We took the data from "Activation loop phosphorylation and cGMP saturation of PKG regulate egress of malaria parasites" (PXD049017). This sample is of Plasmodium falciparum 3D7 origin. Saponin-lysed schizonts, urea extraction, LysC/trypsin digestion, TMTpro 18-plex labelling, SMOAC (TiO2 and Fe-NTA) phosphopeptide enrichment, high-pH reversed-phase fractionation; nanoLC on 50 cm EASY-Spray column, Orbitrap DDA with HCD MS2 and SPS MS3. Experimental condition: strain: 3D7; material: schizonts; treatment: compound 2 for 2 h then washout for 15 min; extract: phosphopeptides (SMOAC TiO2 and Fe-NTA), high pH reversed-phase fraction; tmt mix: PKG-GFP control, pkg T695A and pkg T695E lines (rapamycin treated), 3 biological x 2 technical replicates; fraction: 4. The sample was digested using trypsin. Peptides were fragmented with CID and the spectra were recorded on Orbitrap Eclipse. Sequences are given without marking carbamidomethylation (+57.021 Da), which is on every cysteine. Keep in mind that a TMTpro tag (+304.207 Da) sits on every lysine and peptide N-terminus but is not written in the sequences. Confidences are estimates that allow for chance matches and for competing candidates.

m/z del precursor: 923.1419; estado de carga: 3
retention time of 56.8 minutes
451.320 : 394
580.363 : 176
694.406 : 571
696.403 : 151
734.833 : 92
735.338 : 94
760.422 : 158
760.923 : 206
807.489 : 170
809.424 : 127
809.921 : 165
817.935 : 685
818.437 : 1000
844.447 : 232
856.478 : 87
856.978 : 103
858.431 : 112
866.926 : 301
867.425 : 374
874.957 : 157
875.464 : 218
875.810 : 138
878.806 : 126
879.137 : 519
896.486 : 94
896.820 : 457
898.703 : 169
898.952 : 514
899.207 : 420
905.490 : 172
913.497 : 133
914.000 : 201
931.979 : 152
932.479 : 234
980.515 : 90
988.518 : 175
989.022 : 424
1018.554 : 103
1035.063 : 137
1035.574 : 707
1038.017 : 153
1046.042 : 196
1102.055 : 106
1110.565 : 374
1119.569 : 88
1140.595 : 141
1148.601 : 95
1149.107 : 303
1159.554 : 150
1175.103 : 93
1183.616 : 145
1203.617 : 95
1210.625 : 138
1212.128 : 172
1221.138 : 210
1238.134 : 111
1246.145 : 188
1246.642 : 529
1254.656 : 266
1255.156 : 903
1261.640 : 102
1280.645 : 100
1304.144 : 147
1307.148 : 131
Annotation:
451.32	y1
580.36	y2
694.41	y3
807.49	y4
1035.57	y6
856.48	y9^2+
913.50	y10^2+
1148.60	y14^2+
866.93	b9^2+
1018.55	y6-NH3
1261.64	y8-H2O
844.45	b5-H3PO4
760.42	b8-H3PO4^2+
817.94	b9-H3PO4^2+
874.96	b10-H3PO4^2+
931.98	b11-H3PO4^2+
988.52	b12-H3PO4^2+
760.92	b8-H3PO4^2+ isotope
818.44	b9-H3PO4^2+ isotope
856.98	y9^2+ isotope
867.43	b9^2+ isotope
875.46	b10-H3PO4^2+ isotope
914.00	y10^2+ isotope
932.48	b11-H3PO4^2+ isotope
Top candidate: S[Phospho]NNLENKEDNNINEK [99%]
Theoretical neutral mass: 2766.4007 Da; Bond coverage: 8 of 14; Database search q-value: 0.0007; Neutral mass: 2766.404 Da; Residues the ladder does not order: N2-E5, K7-D9